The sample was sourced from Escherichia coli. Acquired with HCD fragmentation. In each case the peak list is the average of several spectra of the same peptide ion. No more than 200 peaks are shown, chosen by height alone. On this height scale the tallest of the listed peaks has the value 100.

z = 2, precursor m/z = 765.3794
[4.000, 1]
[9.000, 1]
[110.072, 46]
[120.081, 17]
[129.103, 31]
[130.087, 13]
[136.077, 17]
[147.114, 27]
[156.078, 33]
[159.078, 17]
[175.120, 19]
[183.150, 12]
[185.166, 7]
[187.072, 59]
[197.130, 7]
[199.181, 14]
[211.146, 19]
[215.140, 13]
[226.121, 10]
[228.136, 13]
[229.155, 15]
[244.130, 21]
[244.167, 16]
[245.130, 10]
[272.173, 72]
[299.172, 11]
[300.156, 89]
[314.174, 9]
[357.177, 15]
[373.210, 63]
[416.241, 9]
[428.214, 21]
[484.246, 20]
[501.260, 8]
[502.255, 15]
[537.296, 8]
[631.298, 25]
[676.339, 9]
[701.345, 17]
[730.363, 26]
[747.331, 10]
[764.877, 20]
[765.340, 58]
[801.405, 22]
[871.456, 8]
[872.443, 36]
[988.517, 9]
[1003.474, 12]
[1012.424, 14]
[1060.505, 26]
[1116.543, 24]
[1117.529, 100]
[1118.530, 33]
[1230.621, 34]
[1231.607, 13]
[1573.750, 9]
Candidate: GEILGGMAAVEQ[Deamidated]PEK
ID confidence: secure, 99%
Elemental formula: C65H108N16O24S
Matched intensity: 54%
Source protein: Small ribosomal subunit protein uS3 (rpsC, P0A7V3)
Location: 205-219
Peaks accounted for:
y1	147.11
y3	373.21
y4	502.26
y5	631.30
y6	730.36
y7	801.41
y8	872.44
y9	1003.47
y10	1060.51
y11	1117.53
y12	1230.62
b2	187.07
b3	300.16
y1-H2O	129.10
y1-NH3	130.09
y4-H2O	484.25
y8-NH3²⁺	428.21
a2	159.08
int. LGG	228.14
y11 iso1	1118.53
y12 iso1	1231.61